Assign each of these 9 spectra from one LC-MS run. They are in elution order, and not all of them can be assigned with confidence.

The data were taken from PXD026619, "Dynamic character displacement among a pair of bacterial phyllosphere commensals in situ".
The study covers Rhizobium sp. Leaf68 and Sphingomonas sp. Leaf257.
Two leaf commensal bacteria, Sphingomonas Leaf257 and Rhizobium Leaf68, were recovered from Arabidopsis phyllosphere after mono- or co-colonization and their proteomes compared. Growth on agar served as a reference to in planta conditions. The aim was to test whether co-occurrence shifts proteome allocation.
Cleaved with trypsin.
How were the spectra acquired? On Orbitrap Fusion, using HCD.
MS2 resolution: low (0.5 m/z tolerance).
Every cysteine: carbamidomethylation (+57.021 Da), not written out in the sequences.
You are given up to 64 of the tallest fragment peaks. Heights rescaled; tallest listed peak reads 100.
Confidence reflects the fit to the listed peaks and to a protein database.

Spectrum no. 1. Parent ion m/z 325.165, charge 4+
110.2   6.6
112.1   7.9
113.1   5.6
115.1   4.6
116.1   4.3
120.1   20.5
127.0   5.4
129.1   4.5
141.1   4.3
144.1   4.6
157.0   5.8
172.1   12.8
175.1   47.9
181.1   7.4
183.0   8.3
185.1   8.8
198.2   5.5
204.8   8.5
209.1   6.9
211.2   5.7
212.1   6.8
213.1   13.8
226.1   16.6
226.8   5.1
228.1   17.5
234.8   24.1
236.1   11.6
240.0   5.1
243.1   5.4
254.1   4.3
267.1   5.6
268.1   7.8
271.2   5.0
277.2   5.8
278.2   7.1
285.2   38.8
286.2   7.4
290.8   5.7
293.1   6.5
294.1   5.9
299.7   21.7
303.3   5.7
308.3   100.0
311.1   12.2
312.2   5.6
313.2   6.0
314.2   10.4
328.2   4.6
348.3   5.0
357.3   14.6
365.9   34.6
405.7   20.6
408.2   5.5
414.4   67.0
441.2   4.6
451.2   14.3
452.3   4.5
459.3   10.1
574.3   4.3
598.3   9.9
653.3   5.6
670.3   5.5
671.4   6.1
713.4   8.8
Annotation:
175.1  y1
234.8  y3^2
308.3  y4^2
365.9  y5^2
414.4  y6^2
228.1  b2
285.2  b3
236.1  b5^2
314.2  y2-NH3
451.2  y3-NH3
598.3  y4-NH3
713.4  y5-NH3
267.1  b3-H2O
110.2  imm. H
120.1  imm. F
452.3  y3-NH3 iso1
Interpretation: INGADPDFHRR
Estimated confidence: 0.95
Cleavages seen: 7 of 10
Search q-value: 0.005
Measured neutral mass: 1296.631 Da

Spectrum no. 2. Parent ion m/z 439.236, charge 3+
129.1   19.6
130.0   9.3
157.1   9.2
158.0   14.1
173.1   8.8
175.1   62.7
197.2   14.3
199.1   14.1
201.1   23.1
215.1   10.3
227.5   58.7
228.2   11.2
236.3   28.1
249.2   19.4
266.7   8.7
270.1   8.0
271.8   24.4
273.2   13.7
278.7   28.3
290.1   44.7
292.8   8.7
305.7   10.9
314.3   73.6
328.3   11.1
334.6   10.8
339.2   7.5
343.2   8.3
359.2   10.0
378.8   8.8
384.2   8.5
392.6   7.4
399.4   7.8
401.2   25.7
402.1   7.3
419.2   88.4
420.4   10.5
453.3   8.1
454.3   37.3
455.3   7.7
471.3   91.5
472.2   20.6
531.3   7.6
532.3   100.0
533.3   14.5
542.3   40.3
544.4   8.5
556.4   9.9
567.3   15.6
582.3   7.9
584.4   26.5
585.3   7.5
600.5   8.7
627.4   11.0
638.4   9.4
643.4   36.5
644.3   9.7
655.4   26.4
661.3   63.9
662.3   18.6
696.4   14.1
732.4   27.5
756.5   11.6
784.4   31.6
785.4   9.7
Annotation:
175.1  y1
290.1  y2
419.2  y3
532.3  y4
266.7  y4^2
661.3  y5
732.4  y6
471.3  b4
236.3  b4^2
584.4  b5
292.8  b5^2
655.4  b6
784.4  b7
392.6  b7^2
157.1  y1-H2O
273.2  y2-NH3
401.2  y3-H2O
339.2  b3-NH3
328.3  b6^2 or a3
420.4  y3 iso1
472.2  b4 iso1
533.3  y4 iso1
662.3  y5 iso1
785.4  b7 iso1
Interpretation: KRADIAEIEDR
Estimated confidence: 0.95
Cleavages seen: 7 of 10
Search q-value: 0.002
Measured neutral mass: 1314.686 Da

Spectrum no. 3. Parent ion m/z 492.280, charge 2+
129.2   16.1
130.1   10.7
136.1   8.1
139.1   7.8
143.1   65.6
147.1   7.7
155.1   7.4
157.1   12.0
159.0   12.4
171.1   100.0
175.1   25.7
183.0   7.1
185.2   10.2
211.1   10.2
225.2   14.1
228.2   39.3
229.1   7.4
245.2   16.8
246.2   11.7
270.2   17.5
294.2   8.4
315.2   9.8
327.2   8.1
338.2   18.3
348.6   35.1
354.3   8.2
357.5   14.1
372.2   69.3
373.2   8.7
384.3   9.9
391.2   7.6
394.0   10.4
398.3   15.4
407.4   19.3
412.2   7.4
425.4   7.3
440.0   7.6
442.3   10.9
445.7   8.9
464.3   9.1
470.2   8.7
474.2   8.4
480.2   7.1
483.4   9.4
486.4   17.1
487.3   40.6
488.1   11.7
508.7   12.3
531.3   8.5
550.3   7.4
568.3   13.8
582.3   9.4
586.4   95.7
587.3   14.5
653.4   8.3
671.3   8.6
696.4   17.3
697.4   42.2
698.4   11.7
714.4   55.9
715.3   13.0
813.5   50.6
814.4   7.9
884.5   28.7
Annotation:
147.1  y1
315.2  y3
372.2  y4
487.3  y5
586.4  y6
714.4  y7
813.5  y8
407.4  y8^2
884.5  y9
171.1  b2
270.2  b3
398.3  b4
129.2  y1-H2O
354.3  y4-H2O
470.2  y5-NH3
696.4  y7-H2O
697.4  y7-NH3
480.2  b5-NH3
143.1  a2
483.4  precursor-H2O^2
373.2  y4 iso1
488.1  y5 iso1
587.3  y6 iso1
698.4  y7-NH3 iso1
715.3  y7 iso1
814.4  y8 iso1
Interpretation: VAVQVDGPAK
Estimated confidence: 0.99
Cleavages seen: 8 of 9
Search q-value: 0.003
Measured neutral mass: 982.545 Da

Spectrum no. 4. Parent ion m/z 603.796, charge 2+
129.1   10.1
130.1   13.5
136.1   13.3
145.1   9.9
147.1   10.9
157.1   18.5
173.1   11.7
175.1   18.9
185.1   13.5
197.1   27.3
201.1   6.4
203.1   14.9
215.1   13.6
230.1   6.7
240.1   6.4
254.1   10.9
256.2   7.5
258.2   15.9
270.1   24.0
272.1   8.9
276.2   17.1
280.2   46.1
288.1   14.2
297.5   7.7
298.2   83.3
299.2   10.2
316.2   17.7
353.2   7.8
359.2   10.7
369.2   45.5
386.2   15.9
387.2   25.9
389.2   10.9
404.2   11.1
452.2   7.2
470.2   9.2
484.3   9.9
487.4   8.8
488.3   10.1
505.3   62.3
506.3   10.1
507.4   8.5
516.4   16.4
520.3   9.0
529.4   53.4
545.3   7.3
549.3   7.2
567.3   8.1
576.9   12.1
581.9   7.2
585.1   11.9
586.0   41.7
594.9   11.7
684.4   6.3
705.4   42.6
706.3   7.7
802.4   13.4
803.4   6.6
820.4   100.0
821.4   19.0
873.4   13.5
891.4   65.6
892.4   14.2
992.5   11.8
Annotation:
147.1  y1
276.2  y2
404.2  y3
505.3  y4
705.4  y6
353.2  y6^2
820.4  y7
891.4  y8
992.5  y9
215.1  b2
316.2  b3
387.2  b4
129.1  y1-H2O
130.1  y1-NH3
258.2  y2-H2O
386.2  y3-H2O
802.4  y7-H2O
873.4  y8-H2O
197.1  b2-H2O
298.2  b3-H2O
369.2  b4-H2O
484.3  b5-H2O
684.4  b7-H2O
288.1  a3
359.2  a4
594.9  precursor-H2O^2
506.3  y4 iso1
706.3  y6 iso1
821.4  y7 iso1
892.4  y8 iso1
Interpretation: [+42.0106]-ATTADTVTQEK
Estimated confidence: 0.99
Cleavages seen: 8 of 10
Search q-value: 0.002
Measured neutral mass: 1205.577 Da

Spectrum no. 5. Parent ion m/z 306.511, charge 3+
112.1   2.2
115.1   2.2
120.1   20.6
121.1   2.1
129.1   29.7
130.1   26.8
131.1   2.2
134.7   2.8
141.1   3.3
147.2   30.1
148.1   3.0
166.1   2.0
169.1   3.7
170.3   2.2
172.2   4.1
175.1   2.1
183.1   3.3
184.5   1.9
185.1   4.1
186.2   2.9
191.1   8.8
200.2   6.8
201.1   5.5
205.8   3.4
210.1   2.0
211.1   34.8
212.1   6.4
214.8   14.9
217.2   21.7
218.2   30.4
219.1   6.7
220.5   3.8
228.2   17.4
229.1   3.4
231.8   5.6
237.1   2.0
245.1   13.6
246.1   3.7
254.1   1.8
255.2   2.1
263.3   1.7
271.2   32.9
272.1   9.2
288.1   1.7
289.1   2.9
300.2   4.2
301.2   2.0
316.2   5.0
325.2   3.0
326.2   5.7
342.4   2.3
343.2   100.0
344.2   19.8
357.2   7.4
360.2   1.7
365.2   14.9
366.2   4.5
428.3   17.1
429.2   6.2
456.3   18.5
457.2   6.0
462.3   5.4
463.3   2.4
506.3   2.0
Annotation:
147.2  y1
218.2  y2
365.2  y3
462.3  y4
228.2  b2
343.2  b3
456.3  b4
129.1  y1-H2O
211.1  b2-NH3
325.2  b3-H2O
120.1  imm. F
366.2  y3 iso1
457.2  b4 iso1
Interpretation: ARDLPFAK
Estimated confidence: 0.90
Cleavages seen: 6 of 7
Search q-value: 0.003
Measured neutral mass: 916.511 Da

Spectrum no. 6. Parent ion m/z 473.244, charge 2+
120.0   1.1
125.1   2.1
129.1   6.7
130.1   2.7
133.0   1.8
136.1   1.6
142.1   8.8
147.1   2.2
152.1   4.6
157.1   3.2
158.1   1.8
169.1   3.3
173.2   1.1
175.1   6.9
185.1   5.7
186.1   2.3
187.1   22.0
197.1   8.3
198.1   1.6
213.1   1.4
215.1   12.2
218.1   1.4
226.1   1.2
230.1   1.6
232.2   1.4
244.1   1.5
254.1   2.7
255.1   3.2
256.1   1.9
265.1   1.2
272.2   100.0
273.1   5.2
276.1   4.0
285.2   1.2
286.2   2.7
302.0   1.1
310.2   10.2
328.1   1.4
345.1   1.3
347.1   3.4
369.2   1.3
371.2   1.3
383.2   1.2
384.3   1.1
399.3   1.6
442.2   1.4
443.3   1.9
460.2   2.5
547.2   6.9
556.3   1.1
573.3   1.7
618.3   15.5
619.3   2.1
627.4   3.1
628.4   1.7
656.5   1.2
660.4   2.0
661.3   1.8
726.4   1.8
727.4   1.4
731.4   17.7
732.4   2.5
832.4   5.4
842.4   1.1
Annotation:
175.1  y1
272.2  y2
547.2  y4
618.3  y5
731.4  y6
832.4  y7
215.1  b2
157.1  y1-H2O
254.1  y2-H2O
255.1  y2-NH3
197.1  b2-H2O
187.1  a2
619.3  y5 iso1
732.4  y6 iso1
Interpretation: LTLACDPR
Estimated confidence: 0.95
Cleavages seen: 6 of 7
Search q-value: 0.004
Measured neutral mass: 944.473 Da

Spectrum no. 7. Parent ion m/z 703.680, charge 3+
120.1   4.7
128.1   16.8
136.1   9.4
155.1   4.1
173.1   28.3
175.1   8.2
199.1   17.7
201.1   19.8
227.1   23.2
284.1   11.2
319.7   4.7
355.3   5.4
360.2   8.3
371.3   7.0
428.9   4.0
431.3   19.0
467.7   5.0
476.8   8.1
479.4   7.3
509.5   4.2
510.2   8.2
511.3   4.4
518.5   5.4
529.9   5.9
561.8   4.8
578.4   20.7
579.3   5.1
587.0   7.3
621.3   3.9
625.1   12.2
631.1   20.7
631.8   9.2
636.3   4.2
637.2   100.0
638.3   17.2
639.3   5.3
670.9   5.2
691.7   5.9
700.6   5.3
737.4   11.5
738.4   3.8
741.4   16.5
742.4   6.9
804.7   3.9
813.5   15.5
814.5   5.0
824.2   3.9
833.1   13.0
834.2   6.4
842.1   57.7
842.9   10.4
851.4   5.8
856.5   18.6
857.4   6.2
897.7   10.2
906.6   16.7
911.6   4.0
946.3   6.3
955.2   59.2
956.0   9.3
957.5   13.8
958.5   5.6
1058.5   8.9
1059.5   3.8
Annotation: nothing assigned
Interpretation: none found
Measured neutral mass: 2108.018 Da

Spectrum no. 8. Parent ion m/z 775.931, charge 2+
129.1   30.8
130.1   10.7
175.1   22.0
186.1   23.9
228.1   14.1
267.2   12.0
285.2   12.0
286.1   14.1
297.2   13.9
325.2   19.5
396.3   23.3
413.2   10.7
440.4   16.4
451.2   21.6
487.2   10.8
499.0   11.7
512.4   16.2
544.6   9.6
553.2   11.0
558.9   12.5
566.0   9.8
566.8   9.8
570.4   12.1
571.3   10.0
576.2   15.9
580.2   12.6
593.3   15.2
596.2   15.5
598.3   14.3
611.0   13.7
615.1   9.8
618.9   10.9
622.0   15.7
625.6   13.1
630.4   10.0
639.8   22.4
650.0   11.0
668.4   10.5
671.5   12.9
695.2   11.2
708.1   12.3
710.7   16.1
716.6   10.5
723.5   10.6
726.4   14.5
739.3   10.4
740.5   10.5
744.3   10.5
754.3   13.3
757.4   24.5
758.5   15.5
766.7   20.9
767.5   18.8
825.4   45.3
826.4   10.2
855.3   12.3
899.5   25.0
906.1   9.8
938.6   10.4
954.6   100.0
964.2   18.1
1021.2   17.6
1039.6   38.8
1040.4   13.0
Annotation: nothing assigned
Interpretation: no confident match
Measured neutral mass: 1549.847 Da

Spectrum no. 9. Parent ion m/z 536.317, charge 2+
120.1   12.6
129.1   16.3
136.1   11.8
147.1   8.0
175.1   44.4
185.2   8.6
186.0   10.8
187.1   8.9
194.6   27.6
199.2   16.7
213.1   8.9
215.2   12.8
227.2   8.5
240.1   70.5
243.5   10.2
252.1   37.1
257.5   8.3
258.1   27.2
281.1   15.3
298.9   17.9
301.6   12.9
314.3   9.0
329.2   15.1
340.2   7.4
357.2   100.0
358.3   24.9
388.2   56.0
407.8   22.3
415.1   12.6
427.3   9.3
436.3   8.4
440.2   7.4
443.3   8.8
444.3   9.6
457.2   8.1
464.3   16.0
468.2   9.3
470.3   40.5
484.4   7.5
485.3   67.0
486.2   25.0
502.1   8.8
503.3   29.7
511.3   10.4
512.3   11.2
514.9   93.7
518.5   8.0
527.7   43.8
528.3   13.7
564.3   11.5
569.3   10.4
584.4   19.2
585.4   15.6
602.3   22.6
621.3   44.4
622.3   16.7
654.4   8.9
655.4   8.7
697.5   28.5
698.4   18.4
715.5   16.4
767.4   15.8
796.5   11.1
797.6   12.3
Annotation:
175.1  y1
602.3  y5
301.6  y5^2
715.5  y6
407.8  y7^2
258.1  b2
357.2  b3
470.3  b4
654.4  b6
796.5  y7-H2O
240.1  b2-H2O
340.2  b3-NH3
440.2  b8-H2O^2
129.1  a1
329.2  a3
527.7  precursor-H2O^2
358.3  b3 iso1
Interpretation: RTVLLANER
Estimated confidence: 0.55
Also possible: QIDLGITRR 0.20; something else 0.25
The fragments do not clearly separate these candidates.
Measured neutral mass: 1070.619 Da